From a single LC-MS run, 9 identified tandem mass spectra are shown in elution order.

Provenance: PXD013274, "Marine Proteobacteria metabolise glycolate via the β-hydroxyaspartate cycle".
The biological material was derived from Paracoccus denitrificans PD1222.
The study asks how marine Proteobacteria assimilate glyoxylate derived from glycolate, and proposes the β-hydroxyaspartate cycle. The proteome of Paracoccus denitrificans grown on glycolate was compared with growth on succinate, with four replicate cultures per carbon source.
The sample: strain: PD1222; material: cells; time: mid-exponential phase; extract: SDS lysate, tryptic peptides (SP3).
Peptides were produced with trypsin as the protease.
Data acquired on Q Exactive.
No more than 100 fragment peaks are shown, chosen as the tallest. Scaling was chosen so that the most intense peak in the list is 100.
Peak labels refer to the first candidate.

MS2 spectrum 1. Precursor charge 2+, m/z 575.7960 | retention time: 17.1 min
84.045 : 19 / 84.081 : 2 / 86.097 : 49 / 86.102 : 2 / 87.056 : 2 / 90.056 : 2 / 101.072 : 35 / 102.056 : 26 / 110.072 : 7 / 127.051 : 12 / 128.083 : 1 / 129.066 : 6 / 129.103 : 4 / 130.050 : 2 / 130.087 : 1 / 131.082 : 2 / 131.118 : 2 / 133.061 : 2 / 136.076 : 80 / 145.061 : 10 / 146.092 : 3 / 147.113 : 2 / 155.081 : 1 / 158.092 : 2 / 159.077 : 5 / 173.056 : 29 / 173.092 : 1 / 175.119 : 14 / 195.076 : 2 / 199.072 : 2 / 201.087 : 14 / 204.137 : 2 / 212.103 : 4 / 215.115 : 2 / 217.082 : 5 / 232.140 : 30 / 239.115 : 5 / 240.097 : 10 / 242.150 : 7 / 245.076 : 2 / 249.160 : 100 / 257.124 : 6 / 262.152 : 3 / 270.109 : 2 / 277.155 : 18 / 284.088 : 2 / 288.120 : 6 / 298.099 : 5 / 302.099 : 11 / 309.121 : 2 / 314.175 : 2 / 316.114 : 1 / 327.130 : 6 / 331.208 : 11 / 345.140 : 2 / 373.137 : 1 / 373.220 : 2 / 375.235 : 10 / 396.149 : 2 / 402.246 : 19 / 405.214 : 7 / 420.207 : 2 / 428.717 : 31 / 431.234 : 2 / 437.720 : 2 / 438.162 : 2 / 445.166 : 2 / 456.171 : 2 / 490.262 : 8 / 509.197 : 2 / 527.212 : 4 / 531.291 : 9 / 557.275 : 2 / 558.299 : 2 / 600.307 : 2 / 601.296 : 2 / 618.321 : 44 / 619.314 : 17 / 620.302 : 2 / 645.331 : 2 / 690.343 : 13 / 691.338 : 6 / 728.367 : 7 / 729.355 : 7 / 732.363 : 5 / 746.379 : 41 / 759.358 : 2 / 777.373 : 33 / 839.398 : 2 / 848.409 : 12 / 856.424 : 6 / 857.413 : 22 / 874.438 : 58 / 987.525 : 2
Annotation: {"175.119": "y1 +R", "232.140": "y2 +G", "331.208": "y3 +V", "402.246": "y4 +A", "531.291": "y5 +E", "618.321": "y6 +S", "746.379": "y7 +Q", "874.438": "y8 +Q", "437.720": "y8++", "987.525": "y9 +I", "277.155": "b2 +YI", "405.214": "b3 +Q", "620.302": "b5 +QS", "158.092": "y1-NH3", "215.115": "y2-NH3", "600.307": "y6-H2O", "601.296": "y6-NH3", "728.367": "y7-H2O", "729.355": "y7-NH3", "856.424": "y8-H2O", "857.413": "y8-NH3", "428.717": "y8-H2O++", "249.160": "a2", "173.092": "internal EA-CO", "199.072": "internal SE-H2O", "201.087": "internal EA", "217.082": "internal SE", "242.150": "internal IQ", "257.124": "internal QQ", "270.109": "internal SEA-H2O", "288.120": "internal SEA", "327.130": "internal QSE-H2O", "345.140": "internal QSE", "84.045": "imm(E-H2O)", "86.097": "imm(L/I)", "101.072": "imm(Q)", "102.056": "imm(E)", "136.076": "imm(Y)"}
Potential peptides:
- YIQQSEAVGR	secure
Molecular formula: C49H79N15O17
Intensity explained: 71%
Protein's organism: Paracoccus denitrificans
Likely interfering peptide: GDEASAEDLSR, 2+, precursor 575.25. Ions: b2 173.056, y2 262.152, b3 302.099, b4 373.137, y3 375.235, y4 490.262, y6 690.343, y7 777.373, y8 848.409

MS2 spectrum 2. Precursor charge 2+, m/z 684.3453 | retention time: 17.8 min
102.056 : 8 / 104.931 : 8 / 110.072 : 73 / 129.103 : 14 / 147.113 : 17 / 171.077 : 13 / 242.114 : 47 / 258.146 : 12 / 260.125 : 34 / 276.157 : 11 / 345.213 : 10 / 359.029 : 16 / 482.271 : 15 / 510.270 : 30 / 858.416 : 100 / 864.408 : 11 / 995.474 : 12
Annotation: {"147.113": "y1 +K", "276.157": "y2 +E", "858.416": "y8", "995.474": "y9 +H", "260.125": "b3 +STA", "510.270": "b5 +IH", "864.408": "b9", "129.103": "y1-H2O", "258.146": "y2-H2O", "171.077": "b2-H2O", "242.114": "b3-H2O", "482.271": "a5", "102.056": "imm(E)", "110.072": "imm(H)"}
Potential peptides:
- STAIHPGEAVEEK	secure
Molecular formula: C58H94N16O22
Intensity explained: 92%
Protein's organism: Paracoccus denitrificans

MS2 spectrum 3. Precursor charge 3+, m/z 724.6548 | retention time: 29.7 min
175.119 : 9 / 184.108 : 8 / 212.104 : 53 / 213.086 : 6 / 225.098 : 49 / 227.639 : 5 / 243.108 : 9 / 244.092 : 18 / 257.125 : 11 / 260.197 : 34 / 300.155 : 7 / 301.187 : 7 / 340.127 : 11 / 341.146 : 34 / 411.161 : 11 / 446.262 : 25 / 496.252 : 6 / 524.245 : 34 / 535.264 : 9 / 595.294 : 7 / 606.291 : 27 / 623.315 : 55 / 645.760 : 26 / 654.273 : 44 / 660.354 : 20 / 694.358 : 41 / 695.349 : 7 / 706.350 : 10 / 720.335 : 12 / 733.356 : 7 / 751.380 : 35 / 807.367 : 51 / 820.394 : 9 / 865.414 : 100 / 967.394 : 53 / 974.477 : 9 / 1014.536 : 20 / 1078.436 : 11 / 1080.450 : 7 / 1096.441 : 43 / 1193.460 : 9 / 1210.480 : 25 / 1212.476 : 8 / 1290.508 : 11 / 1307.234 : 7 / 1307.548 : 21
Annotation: {"260.197": "y2 +LK", "446.262": "y4 +GE", "606.291": "y5 +C(cam)", "720.335": "y6 +N", "807.367": "y7 +S", "967.394": "y8 +C(cam)", "1096.441": "y9 +E", "1210.480": "y10 +N", "1307.548": "y11 +P", "654.273": "y11++", "225.098": "b2 +SH", "340.127": "b3 +D", "411.161": "b4 +A", "524.245": "b5 +L", "623.315": "b6 +V", "694.358": "b7 +A", "751.380": "b8 +G", "865.414": "b9 +N", "1078.436": "y9-H2O", "1193.460": "y10-NH3", "1290.508": "y11-NH3", "645.760": "y11-NH3++", "733.356": "b8-H2O", "496.252": "a5", "184.108": "internal NP-CO", "212.104": "internal NP", "243.108": "internal AGN", "244.092": "internal NE", "300.155": "internal DAL", "341.146": "internal PNE"}
Potential peptides:
- SHDALVAGNPNEC(cam)SNC(cam)GELK	secure
Molecular formula: C86H138N28O34S2
Intensity explained: 85%
Protein's organism: Paracoccus denitrificans

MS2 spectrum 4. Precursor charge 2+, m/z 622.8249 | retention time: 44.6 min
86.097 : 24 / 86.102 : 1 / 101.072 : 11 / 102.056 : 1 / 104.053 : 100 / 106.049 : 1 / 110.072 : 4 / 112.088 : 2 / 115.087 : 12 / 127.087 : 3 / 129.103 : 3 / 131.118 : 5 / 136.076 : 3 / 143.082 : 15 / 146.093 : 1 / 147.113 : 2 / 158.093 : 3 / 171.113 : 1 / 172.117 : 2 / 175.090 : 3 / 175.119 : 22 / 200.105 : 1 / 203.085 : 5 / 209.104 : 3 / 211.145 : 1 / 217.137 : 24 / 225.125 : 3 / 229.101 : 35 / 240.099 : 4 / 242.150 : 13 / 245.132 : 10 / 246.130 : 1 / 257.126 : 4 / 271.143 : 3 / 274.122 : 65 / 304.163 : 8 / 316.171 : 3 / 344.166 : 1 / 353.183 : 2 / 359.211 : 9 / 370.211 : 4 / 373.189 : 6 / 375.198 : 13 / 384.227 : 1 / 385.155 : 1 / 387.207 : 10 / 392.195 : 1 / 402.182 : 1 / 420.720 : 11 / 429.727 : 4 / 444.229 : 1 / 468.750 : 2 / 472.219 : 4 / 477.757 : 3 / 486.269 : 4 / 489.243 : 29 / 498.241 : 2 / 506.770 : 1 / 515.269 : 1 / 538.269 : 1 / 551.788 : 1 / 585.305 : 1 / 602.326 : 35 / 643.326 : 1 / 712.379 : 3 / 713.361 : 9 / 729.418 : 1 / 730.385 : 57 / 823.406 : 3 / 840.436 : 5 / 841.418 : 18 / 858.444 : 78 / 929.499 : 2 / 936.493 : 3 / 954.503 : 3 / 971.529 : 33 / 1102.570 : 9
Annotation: {"175.119": "y1 +R", "304.163": "y2 +E", "375.198": "y3 +A", "489.243": "y4 +N", "602.326": "y5 +L", "730.385": "y6 +Q", "858.444": "y7 +Q", "429.727": "y7++", "971.529": "y8 +L", "486.269": "y8++", "1102.570": "y9 +M", "551.788": "y9++", "143.082": "b2 +AA", "274.122": "b3 +M", "387.207": "b4 +L", "515.269": "b5 +Q", "643.326": "b6 +Q", "158.093": "y1-NH3", "472.219": "y4-NH3", "585.305": "y5-NH3", "712.379": "y6-H2O", "713.361": "y6-NH3", "840.436": "y7-H2O", "841.418": "y7-NH3", "420.720": "y7-H2O++", "954.503": "y8-NH3", "477.757": "y8-NH3++", "498.241": "b5-NH3", "115.087": "a2", "246.130": "a3", "359.211": "a4", "175.090": "internal AM-CO", "203.085": "internal AM", "217.137": "internal ML-CO", "242.150": "internal LQ", "245.132": "internal ML", "257.126": "internal QQ", "316.171": "internal AML", "370.211": "internal LQQ", "373.189": "internal MLQ", "444.229": "internal AMLQ", "86.097": "imm(L/I)", "101.072": "imm(Q)", "102.056": "imm(E)", "104.053": "imm(M)", "112.088": "imm(R-NH3)"}
Potential peptides:
- AAMLQQLNAER	secure
Molecular formula: C51H89N17O17S
Intensity explained: 87%
Protein's organism: Paracoccus denitrificans

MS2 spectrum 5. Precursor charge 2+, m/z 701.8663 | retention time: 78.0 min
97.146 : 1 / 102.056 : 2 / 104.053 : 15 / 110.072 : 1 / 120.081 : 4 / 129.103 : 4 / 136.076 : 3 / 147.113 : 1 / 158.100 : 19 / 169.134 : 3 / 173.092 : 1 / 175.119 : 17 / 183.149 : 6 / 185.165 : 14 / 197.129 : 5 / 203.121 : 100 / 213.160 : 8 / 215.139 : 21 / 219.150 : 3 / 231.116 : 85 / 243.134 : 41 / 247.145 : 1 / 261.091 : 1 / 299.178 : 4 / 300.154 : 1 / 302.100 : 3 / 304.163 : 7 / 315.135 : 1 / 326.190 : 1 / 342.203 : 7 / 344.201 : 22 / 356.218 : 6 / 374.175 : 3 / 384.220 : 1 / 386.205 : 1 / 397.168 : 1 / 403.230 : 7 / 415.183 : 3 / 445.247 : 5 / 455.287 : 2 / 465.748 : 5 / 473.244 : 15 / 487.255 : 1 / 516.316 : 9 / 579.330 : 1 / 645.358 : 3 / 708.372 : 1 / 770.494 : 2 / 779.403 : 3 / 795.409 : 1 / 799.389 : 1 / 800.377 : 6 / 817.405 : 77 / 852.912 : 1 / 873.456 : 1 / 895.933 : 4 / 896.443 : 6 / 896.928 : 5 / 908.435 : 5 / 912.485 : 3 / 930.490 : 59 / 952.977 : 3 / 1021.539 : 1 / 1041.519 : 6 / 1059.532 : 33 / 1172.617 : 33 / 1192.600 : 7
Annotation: {"175.119": "y1 +R", "304.163": "y2 +E", "403.230": "y3 +V", "516.316": "y4 +I", "645.358": "y5 +E", "817.405": "y7 +DG", "930.490": "y8 +L", "465.748": "y8++", "1059.532": "y9 +E", "1172.617": "y10 +L", "231.116": "b2 +MV", "344.201": "b3 +L", "473.244": "b4 +E", "386.205": "y3-NH3", "799.389": "y7-H2O", "800.377": "y7-NH3", "912.485": "y8-H2O", "1041.519": "y9-H2O", "326.190": "b3-H2O", "203.121": "a2", "445.247": "a4", "185.165": "internal VL-CO", "213.160": "internal VL", "215.139": "internal LE-CO", "243.134": "internal LE", "300.154": "internal GEI", "302.100": "internal DGE", "342.203": "internal VLE", "356.218": "internal LEL", "415.183": "internal ELDG", "455.287": "internal VLEL", "102.056": "imm(E)", "104.053": "imm(M)"}
Potential peptides:
- MVLELDGEIVER	secure
Molecular formula: C60H103N15O21S
Intensity explained: 85%
Protein's organism: Paracoccus denitrificans

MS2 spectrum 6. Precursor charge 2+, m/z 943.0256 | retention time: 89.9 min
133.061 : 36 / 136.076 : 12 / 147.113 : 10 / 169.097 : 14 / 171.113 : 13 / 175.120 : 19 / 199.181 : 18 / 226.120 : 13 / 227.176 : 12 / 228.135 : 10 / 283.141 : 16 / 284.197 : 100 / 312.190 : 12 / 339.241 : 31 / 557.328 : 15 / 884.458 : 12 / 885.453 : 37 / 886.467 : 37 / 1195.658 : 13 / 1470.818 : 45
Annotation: {"133.061": "y1 +N", "557.328": "y5", "1470.818": "y14", "171.113": "b2 +LG", "284.197": "b3 +L", "228.135": "y2-H2O", "169.097": "internal PA", "199.181": "internal LI-CO", "227.176": "internal LI", "283.141": "internal PAN", "312.190": "internal PTL"}
Potential peptides:
- LGLMPANTTSLTKPTLIN	probable
Molecular formula: C83H145N21O26S
Intensity explained: 61%
Protein's organism: Paracoccus denitrificans

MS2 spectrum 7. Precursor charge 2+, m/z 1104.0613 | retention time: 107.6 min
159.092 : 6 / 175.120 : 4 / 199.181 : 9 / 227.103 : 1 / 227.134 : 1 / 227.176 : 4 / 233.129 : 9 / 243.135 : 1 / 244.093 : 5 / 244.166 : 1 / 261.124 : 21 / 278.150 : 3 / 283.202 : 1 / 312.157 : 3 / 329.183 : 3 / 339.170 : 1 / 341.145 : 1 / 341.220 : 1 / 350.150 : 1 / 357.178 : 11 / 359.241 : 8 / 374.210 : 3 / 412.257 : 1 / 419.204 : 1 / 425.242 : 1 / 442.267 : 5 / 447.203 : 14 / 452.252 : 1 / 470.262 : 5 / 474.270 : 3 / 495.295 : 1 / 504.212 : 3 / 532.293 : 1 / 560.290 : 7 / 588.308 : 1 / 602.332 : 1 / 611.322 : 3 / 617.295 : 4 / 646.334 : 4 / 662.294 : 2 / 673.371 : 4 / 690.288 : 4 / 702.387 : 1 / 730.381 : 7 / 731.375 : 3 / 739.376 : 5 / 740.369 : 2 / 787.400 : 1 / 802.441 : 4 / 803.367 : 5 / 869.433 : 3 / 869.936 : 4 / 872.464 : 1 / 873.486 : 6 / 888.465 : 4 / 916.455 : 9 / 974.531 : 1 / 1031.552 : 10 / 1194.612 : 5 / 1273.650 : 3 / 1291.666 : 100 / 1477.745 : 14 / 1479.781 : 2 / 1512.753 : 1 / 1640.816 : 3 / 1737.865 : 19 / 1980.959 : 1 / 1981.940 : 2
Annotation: {"175.120": "y1 +R", "359.241": "y3 +LA", "474.270": "y4 +D", "602.332": "y5 +Q", "802.441": "y7 +SL", "873.486": "y8 +A", "974.531": "y9 +T", "1031.552": "y10 +G", "1194.612": "y11 +Y", "1291.666": "y12 +P", "646.334": "y12++", "1477.745": "y13 +W", "739.376": "y13++", "1640.816": "y14 +Y", "1737.865": "y15 +P", "869.433": "y15++", "1980.959": "y18 +GGE", "227.176": "b2 +LI", "341.220": "b4 +GG", "470.262": "b5 +E", "730.381": "b7 +PY", "916.455": "b8 +W", "1273.650": "y12-H2O", "452.252": "b5-H2O", "199.181": "a2", "442.267": "a5", "702.387": "a7", "888.465": "a8", "227.103": "internal EP", "233.129": "internal PY-CO", "244.093": "internal QD", "261.124": "internal PY", "329.183": "internal SLQ", "341.145": "internal GGEP", "350.150": "internal YW", "357.178": "internal LQD", "447.203": "internal PYW", "159.092": "imm(W)", "869.936": "y15++ iso1"}
Potential peptides:
- LIGGEPYWPYGTASLQDLAR	secure
Molecular formula: C102H151N25O30
Intensity explained: 83%
Protein's organism: Paracoccus denitrificans

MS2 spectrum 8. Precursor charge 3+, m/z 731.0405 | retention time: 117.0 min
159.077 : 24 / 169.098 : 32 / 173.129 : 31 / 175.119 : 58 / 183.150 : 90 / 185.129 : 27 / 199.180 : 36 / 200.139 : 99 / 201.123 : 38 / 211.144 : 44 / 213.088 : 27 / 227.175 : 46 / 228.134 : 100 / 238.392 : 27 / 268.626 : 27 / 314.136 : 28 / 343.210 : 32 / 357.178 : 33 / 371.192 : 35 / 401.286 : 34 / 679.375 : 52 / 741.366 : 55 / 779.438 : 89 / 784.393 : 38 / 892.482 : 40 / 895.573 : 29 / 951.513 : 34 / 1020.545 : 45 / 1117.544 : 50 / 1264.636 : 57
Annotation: {"175.119": "y1 +R", "401.286": "y3 +IL", "679.375": "y5 +YD", "892.482": "y7 +NV", "1020.545": "y9 +GA", "228.134": "b2 +NL", "357.178": "b3 +E", "200.139": "a2", "371.192": "internal GVDV"}
Potential peptides:
- NLEGVDVLPSM(ox)GANVYDILR	probable
Molecular formula: C95H155N25O32S
Intensity explained: 37%
Protein's organism: Paracoccus denitrificans

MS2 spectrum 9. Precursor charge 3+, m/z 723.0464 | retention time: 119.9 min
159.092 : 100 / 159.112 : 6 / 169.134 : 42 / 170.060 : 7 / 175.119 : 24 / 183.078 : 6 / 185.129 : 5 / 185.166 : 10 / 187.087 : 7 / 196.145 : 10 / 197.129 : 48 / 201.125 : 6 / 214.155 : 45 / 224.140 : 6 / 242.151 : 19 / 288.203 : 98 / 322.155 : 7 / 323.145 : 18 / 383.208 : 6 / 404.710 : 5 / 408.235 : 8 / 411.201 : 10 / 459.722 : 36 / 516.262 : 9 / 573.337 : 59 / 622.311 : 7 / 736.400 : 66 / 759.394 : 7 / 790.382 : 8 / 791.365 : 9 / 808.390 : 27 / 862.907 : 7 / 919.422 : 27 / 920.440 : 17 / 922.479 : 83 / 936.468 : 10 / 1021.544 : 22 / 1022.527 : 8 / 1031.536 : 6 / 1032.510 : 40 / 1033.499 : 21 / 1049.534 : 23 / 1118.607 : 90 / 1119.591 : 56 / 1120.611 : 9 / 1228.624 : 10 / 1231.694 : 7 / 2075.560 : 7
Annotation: {"175.119": "y1 +R", "288.203": "y2 +L", "573.337": "y5 +GLD", "736.400": "y6 +Y", "922.479": "y7 +W", "1021.544": "y8 +V", "1118.607": "y9 +P", "1231.694": "y10 +I", "242.151": "b2 +QL", "808.390": "b6", "1049.534": "b8 +QI", "224.140": "b2-H2O", "411.201": "b3-NH3", "790.382": "b6-H2O", "791.365": "b6-NH3", "919.422": "b7-NH3", "459.722": "b7-H2O++", "1032.510": "b8-NH3", "516.262": "b8-H2O++", "1228.624": "b10-NH3", "214.155": "a2", "169.134": "internal PV-CO", "197.129": "internal PV", "323.145": "internal GHQ", "383.208": "internal PVW", "159.092": "imm(W)"}
Potential peptides:
- QLWWGHQIPVWYGLDLR	secure
Molecular formula: C106H147N27O23
Intensity explained: 80%
Protein's organism: Paracoccus denitrificans